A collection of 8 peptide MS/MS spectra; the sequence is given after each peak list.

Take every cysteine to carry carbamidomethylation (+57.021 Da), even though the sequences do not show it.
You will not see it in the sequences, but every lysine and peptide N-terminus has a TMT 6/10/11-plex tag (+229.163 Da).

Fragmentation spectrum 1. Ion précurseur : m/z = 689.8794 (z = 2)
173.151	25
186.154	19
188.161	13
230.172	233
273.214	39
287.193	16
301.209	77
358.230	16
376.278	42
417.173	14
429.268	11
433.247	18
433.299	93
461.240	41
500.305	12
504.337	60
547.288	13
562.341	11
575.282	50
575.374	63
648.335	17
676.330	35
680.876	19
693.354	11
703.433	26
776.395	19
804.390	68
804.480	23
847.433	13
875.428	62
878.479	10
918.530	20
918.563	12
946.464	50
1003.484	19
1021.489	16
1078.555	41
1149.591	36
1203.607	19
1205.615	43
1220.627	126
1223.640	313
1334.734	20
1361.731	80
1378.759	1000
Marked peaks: 376.28 y1 +K; 433.30 y2 +G; 504.34 y3 +A; 575.37 y4 +A; 703.43 y5 +Q; 804.48 y6 +T; 918.53 y7 +N; 1078.56 y8 +C; 301.21 b1 +A; 461.24 b2 +C; 575.28 b3 +N; 676.33 b4 +T; 804.39 b5 +Q; 875.43 b6 +A; 946.46 b7 +A; 1003.48 b8 +G; 273.21 a1; 433.25 a2; 547.29 a3; 648.34 a4; 776.40 a5; 847.43 a6; 680.88 parent-H2O^2+; 1378.76 parent; 230.17 intact tag
Peptide matches:
* ACNTQAAGK 99%
Formula: C51[13C]8H101N15[15N]2O18S | Precursor error: +0.2 ppm | From protein: Hypothetical membrane associated protein (H16_A0382, Q0KEN9) | Organism: Cupriavidus necator

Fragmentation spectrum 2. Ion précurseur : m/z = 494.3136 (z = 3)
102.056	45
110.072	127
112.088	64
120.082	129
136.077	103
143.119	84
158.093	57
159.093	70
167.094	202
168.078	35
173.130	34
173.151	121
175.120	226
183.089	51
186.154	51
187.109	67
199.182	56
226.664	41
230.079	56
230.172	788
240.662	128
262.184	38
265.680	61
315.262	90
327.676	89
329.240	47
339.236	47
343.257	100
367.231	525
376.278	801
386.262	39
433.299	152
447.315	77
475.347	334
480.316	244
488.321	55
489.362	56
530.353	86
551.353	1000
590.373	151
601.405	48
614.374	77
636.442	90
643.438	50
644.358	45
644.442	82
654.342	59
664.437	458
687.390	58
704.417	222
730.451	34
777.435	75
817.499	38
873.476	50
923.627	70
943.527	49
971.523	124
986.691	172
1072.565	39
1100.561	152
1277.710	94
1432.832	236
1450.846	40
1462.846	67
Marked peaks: 376.28 y1 +K; 475.35 y2 +V; 590.37 y3 +D; 704.42 y4 +N; 817.50 y5 +I; 367.23 b1 +H; 480.32 b2 +I; 240.66 b2^2+; 551.35 b3 +A; 664.44 b4 +L; 687.39 y4-NH3; 339.24 a1; 636.44 a4; 230.08 ND internal; 110.07 imm H; 230.17 intact tag
Peptide matches:
* HIALINDVK 99%
Formula: C62[13C]8H119N15[15N]2O17 | Precursor error: +0.7 ppm | From protein: TetR/AcrR family transcriptional regulator (H16_A3526, Q0K5Y6) | Organism: Cupriavidus necator

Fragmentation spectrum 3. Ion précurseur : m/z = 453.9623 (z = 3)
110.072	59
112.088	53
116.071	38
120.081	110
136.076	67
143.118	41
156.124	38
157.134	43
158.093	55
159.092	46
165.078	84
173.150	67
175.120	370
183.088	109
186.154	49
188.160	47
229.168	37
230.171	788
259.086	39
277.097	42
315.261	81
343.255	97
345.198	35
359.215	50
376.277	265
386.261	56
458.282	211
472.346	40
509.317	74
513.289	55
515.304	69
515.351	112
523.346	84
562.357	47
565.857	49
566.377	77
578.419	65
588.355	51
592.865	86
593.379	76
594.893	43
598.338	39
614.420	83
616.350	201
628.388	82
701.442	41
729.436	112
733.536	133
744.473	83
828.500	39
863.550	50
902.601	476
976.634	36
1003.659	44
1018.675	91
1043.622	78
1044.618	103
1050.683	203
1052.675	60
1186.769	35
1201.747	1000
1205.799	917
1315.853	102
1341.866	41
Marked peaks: 175.12 y1 +R; 902.60 y6; 509.32 y7^2+ +D; 343.26 b1 +L; 458.28 b2 +D; 515.30 b3 +G; 616.35 b4 +T; 729.44 b5 +L; 828.50 b6 +V; 158.09 y1-NH3; 515.35 y2-NH3; 614.42 y3-NH3; 598.34 b4-H2O; 315.26 a1; 588.36 a4; 701.44 a5; 112.09 imm R-NH3; 230.17 intact tag
Peptide matches:
* LDGTLVKR 99%
Formula: C55[13C]8H112N14[15N]2O16 | Precursor error: -0.0 ppm

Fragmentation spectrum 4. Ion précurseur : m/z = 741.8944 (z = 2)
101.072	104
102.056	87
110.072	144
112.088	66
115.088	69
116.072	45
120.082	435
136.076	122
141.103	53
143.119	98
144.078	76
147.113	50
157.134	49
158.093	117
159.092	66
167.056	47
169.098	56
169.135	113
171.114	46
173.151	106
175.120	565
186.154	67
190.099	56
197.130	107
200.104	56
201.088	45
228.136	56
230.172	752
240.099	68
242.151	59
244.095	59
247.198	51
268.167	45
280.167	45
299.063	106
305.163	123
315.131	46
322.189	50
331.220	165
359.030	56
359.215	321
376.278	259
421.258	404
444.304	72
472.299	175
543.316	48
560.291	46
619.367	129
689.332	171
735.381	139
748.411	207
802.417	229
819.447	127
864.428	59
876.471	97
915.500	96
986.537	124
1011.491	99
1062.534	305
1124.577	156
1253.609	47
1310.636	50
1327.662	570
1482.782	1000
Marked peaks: 175.12 y1 +R; 322.19 y2 +F; 421.26 y3 +V; 735.38 y7; 864.43 y8 +E; 1011.49 y9 +F; 1124.58 y10 +L; 359.22 b1 +E; 472.30 b2 +L; 619.37 b3 +F; 748.41 b4 +E; 819.45 b5 +A; 876.47 b6 +G; 1062.53 b8 +AD; 158.09 y1-NH3; 305.16 y2-NH3; 331.22 a1; 444.30 a2; 1482.78 parent; 200.10 AGA internal; 244.10 GAD internal; 315.13 AGAD internal; 102.06 imm E; 112.09 imm R-NH3; 120.08 imm F; 230.17 intact tag
Peptide matches:
* ELFEAGADVFR 99%
Formula: C65[13C]4H104N15[15N]O20 | Precursor error: +1.7 ppm | From protein: Pyruvate kinase (pyk2, Q0K5R1) | Organism: Cupriavidus necator

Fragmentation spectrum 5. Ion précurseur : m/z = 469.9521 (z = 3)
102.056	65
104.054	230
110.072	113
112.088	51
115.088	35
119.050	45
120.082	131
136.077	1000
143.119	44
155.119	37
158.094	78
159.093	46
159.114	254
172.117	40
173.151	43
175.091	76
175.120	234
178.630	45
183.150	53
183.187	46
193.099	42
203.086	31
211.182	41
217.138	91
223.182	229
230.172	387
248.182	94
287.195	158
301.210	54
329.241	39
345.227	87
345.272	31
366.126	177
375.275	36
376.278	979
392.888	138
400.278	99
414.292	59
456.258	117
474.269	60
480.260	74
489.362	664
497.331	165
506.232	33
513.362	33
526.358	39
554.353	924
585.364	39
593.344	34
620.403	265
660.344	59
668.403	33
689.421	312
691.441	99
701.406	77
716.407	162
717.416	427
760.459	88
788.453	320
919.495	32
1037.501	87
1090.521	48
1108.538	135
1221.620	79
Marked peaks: 376.28 y1 +K; 489.36 y2 +I; 620.40 y3 +M; 691.44 y4 +A; 287.20 b1 +G; 497.33 b3 +PL; 554.35 b4 +G; 717.42 b5 +Y; 788.45 b6 +A; 919.50 b7 +M; 526.36 a4; 689.42 a5; 760.46 a6; 175.09 AM-CO internal; 203.09 AM internal; 104.05 imm M; 136.08 imm Y; 230.17 intact tag
Peptide matches:
* GPLGYAMIK 99%
Formula: C60[13C]8H112N12[15N]2O15S | Precursor error: -1.2 ppm | From protein: Large ribosomal subunit protein uL13 (rplM, Q0KED9) | Organism: Cupriavidus necator

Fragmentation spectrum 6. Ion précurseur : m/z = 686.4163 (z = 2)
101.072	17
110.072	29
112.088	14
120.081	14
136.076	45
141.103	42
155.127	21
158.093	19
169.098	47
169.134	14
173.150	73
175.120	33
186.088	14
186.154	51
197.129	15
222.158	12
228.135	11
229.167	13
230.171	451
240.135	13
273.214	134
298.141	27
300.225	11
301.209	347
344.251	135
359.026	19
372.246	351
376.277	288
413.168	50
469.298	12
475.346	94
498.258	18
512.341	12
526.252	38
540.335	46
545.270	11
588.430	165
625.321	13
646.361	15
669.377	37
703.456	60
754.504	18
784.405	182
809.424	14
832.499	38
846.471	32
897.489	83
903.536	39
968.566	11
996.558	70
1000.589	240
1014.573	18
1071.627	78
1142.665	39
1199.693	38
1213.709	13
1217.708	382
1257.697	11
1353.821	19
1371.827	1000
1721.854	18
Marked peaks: 376.28 y1 +K; 475.35 y2 +V; 588.43 y3 +L; 703.46 y4 +D; 832.50 y5 +E; 903.54 y6 +A; 1000.59 y7 +P; 1071.63 y8 +A; 301.21 b1 +A; 372.25 b2 +A; 469.30 b3 +P; 540.34 b4 +A; 669.38 b5 +E; 784.41 b6 +D; 897.49 b7 +L; 996.56 b8 +V; 273.21 a1; 344.25 a2; 512.34 a4; 968.57 a8; 1371.83 parent; 141.10 AP-CO internal; 169.10 AP internal; 240.14 APA internal; 298.14 PAE internal; 413.17 PAED internal; 526.25 PAEDL internal; 625.32 PAEDLV internal; 230.17 intact tag
Peptide matches:
* AAPAEDLVK 99%
Formula: C56[13C]8H108N12[15N]2O18 | Precursor error: +0.4 ppm | From protein: Proline--tRNA ligase (proS, Q0K6Q0) | Organism: Cupriavidus necator

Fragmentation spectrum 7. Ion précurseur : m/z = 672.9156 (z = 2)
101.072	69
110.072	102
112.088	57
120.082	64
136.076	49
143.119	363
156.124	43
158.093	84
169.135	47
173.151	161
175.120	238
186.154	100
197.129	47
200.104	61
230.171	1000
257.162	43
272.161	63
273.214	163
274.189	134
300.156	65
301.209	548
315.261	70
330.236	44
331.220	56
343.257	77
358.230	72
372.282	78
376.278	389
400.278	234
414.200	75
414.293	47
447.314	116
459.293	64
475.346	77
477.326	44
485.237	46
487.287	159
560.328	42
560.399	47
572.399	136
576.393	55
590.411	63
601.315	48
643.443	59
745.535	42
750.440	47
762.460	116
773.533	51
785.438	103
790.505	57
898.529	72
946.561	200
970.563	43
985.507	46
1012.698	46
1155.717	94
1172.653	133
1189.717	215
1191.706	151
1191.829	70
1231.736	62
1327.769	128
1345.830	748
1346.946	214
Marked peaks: 376.28 y1 +K; 447.31 y2 +A; 560.40 y3 +L; 358.23 b1 +Q; 601.32 b3 +NE; 785.44 b5 +AL; 898.53 b6 +L; 330.24 a1; 101.07 imm Q; 230.17 intact tag
Peptide matches:
* QNEALLAK 90%
Formula: C54[13C]8H107N13[15N]2O17 | Precursor error: -0.9 ppm

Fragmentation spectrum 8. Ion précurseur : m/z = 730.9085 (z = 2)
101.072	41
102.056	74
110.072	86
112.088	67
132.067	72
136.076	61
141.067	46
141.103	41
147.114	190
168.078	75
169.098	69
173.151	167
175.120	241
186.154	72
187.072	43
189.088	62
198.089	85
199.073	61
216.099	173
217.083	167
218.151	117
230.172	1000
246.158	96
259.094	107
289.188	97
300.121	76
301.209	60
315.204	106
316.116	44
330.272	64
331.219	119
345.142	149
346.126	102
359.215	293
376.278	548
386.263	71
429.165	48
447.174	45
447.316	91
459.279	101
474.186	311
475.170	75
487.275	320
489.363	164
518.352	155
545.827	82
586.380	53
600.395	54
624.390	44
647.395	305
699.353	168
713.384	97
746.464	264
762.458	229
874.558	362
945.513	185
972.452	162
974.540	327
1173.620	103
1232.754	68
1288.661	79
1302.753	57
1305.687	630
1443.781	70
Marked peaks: 376.28 y1 +K; 489.36 y2 +I; 762.46 y5 +SGE; 974.54 y7 +PD; 359.22 b1 +E; 487.28 b2 +Q; 699.35 b4 +PD; 972.45 b7 +SGE; 600.40 y3-H2O; 331.22 a1; 459.28 a2; 300.12 PDS internal; 101.07 imm Q; 102.06 imm E; 230.17 intact tag
Peptide matches:
* EQPDSGEIK 90%
Formula: C57[13C]8H107N13[15N]2O22 | Precursor error: +6.9 ppm | From protein: Energy-dependent translational throttle protein EttA (ettA, Q0K6E2) | Organism: Cupriavidus necator

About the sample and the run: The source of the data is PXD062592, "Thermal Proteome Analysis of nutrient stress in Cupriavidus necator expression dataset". Derived from Cupriavidus necator H16. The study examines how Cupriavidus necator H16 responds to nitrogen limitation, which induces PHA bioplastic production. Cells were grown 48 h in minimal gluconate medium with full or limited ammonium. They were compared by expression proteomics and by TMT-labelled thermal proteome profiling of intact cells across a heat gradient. Digestion of the proteins employed trypsin. MS instrument: Q Exactive. The software merged each recognised isotope cluster into one peak at charge 1.